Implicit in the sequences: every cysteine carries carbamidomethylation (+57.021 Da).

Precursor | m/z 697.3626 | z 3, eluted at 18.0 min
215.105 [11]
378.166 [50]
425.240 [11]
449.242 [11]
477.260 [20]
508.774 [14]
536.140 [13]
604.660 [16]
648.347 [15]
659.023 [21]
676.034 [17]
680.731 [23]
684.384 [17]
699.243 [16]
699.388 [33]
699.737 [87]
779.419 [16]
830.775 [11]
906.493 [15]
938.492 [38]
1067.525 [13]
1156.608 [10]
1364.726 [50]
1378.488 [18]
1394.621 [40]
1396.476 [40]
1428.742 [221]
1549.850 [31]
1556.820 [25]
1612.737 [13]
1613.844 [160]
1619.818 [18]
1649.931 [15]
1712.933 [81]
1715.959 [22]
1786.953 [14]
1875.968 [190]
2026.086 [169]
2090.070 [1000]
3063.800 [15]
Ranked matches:
  DVYVGKPSLDRPIQAM(+15.99)ER, fairly high
Error: +1.6 ppm; Share of listed intensity explained: 74%; Bond coverage: 7 of 17; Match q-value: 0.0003; Species: Homo sapiens; Measured neutral mass: 2089.066 Da; Order not shown by the fragments: P7-D10, R11-R18
Peak annotations: 215.11 = b2; 378.17 = b3; 508.77 = y8++; 659.02 = y17+++; 676.03 = parent-CH4SO+++; 906.49 = y16-CH4SO++; 938.49 = y16++; 1364.73 = y12-CH4SO; 1428.74 = y12; 1549.85 = y14-CH4SO; 1556.82 = y13; 1613.84 = y14; 1712.93 = y15; 1875.97 = y16; 2090.07 = parent

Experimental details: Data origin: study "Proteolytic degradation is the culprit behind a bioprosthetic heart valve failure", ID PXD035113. This sample is of Homo sapiens origin. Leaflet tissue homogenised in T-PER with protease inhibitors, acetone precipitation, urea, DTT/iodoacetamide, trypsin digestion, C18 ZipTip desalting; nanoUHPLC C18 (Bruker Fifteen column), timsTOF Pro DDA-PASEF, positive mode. The proteins underwent trypsin digestion.